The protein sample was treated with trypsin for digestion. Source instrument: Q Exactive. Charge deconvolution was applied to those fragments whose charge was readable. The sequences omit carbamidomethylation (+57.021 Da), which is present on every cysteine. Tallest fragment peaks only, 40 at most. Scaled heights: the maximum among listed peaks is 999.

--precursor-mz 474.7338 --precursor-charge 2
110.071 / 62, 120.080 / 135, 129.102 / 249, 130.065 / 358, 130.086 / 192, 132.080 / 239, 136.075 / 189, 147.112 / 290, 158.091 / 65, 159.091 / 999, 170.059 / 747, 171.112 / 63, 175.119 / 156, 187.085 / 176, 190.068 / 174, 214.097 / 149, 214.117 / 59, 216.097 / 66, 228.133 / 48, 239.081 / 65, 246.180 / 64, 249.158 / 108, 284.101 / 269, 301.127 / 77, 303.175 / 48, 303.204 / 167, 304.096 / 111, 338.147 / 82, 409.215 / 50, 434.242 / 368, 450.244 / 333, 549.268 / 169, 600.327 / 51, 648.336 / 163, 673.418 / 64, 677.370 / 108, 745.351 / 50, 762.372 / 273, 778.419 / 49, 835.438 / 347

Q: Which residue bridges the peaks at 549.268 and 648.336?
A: For a gap of 99.068, the match is valine (V), with residue mass 99.068.

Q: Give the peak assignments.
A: 147.112 [y1 +K] | 246.180 [y2 +V] | 303.204 [y3 +G] | 434.242 [y4 +M] | 549.268 [y5 +D] | 648.336 [y6 +V] | 762.372 [y7 +N] | 301.127 [b2 +WN] | 129.102 [y1-H2O] | 130.086 [y1-NH3] | 745.351 [y7-NH3] | 284.101 [b2-NH3] | 214.117 [int(NV)] | 304.096 [int(DMG)] | 159.091 [imm W]

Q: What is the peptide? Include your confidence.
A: WNVDMGVK, very high, 99%

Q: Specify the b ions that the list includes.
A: b2.